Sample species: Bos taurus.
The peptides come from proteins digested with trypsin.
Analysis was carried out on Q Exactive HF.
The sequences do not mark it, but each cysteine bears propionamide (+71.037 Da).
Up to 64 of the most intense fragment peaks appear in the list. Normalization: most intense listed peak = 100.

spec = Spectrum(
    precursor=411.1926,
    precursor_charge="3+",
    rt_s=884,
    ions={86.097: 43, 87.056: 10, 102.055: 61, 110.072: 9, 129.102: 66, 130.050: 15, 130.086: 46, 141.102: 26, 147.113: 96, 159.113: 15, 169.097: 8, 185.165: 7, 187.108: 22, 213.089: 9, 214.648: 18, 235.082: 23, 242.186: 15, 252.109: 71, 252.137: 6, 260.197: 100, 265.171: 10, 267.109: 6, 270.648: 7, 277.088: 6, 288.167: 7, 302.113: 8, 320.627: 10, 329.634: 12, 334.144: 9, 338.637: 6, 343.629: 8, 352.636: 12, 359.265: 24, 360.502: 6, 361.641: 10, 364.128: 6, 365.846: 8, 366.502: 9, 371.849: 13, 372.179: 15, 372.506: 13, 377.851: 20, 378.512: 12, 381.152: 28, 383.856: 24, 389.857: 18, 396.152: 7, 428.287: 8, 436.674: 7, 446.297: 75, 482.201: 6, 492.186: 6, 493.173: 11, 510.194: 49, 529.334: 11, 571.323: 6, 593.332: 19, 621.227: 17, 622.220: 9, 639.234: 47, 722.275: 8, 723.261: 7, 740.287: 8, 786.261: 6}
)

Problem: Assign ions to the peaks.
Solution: 86.10 -> imm L/I | 87.06 -> a1 | 102.06 -> imm E | 110.07 -> imm H | 129.10 -> y1-H2O | 130.09 -> y1-NH3 | 147.11 -> y1 | 159.11 -> internal-SV-CO | 169.10 -> internal-SV-H2O | 187.11 -> internal-SV | 214.65 -> y4-H2O^2 | 235.08 -> b2-NH3 | 242.19 -> y2-H2O | 252.11 -> b2 | 260.20 -> y2 | 267.11 -> internal-HE | 288.17 -> y5-H2O^2 | 334.14 -> internal-M[Oxidation]SV | 359.27 -> y3 | 364.13 -> b3-NH3 | 381.15 -> b3 | 389.86 -> precursor-CH4SO^3 | 396.15 -> internal-HEE | 428.29 -> y4-H2O | 446.30 -> y4 | 482.20 -> a4 | 492.19 -> b4-H2O | 510.19 -> b4 | 529.33 -> y5-CH4SO | 593.33 -> y5 | 621.23 -> b5-H2O | 639.23 -> b5 | 722.28 -> b6-CH4SO

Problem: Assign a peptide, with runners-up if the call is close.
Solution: NHEEEM[Oxidation]SVLK - near certain

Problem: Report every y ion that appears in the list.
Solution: y1, y2, y3, y4 and y5.

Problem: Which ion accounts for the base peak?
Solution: The signal at m/z 260.197 corresponds to y2, namely the last 2 residues (LK), charge 1+.